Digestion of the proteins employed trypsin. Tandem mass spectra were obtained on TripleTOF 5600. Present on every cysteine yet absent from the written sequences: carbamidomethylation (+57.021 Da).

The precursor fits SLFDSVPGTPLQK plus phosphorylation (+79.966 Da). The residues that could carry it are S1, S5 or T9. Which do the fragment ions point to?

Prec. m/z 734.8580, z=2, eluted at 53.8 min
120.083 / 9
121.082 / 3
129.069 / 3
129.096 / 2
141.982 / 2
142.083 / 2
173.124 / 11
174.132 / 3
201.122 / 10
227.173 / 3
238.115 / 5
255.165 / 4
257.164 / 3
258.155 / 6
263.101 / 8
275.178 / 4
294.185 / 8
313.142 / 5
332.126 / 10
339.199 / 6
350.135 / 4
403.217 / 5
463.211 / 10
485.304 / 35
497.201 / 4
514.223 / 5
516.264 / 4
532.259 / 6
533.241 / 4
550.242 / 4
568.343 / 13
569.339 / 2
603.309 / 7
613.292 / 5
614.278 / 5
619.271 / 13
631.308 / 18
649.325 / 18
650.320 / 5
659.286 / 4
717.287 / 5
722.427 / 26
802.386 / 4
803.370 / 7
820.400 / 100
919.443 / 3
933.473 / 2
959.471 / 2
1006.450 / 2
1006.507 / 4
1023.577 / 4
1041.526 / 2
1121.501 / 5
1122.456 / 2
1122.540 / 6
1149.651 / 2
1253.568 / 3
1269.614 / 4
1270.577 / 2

b5 at 550.242, b6 at 649.325 and y7 at 820.400: consistent with T9, not with S5. On the basis of b2 at 201.122, b6 at 649.325 and y7 at 820.400, the site that fits is T9, not S1. T9 bears the modification, and the peptide is SLFDSVPGT(ph)PLQK.

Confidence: 99%
Explained peaks:
485.304	y4
820.400	y7
919.443	y8
1006.507	y9
1121.501	y10
201.122	b2
463.211	b4
550.242	b5
649.325	b6
568.343	y5-98
722.427	y7-98
802.386	y7-18
803.370	y7-17
631.308	b6-18
173.124	a2
263.101	internal FD
339.199	internal PLQ
120.083	Imm-F